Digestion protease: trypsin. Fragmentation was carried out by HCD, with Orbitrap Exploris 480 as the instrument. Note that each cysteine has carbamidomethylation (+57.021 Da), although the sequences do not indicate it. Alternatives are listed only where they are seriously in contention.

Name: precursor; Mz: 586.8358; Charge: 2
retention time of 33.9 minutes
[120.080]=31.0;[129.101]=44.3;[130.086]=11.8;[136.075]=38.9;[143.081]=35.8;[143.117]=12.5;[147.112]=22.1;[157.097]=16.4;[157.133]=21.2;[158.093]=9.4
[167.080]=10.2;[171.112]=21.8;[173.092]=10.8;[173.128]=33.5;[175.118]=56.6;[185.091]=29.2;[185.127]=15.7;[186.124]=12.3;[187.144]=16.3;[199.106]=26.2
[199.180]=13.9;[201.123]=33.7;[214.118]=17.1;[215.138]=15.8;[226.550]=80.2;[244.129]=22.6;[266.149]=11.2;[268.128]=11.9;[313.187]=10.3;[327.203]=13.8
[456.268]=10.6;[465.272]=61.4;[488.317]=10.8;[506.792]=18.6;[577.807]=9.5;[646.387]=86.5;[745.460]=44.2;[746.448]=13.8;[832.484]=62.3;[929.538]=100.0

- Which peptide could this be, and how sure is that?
  AATPSVGTTVIR (confidence 0.99)

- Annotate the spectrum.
  m/z 175.12: y1
m/z 488.32: y4
m/z 646.39: y6
m/z 745.46: y7
m/z 832.48: y8
m/z 929.54: y9
m/z 465.27: y9++
m/z 143.08: b2
m/z 244.13: b3
m/z 158.09: y1-NH3
m/z 456.27: y9-H2O++
m/z 506.79: y10-H2O++
m/z 129.10: internal-VG-CO
m/z 157.10: internal-VG
m/z 167.08: internal-PS-H2O
m/z 171.11: internal-TP-CO
m/z 173.09: internal-AT
m/z 173.13: internal-TV-CO
m/z 185.09: internal-PS
m/z 199.11: internal-TP
m/z 201.12: internal-TV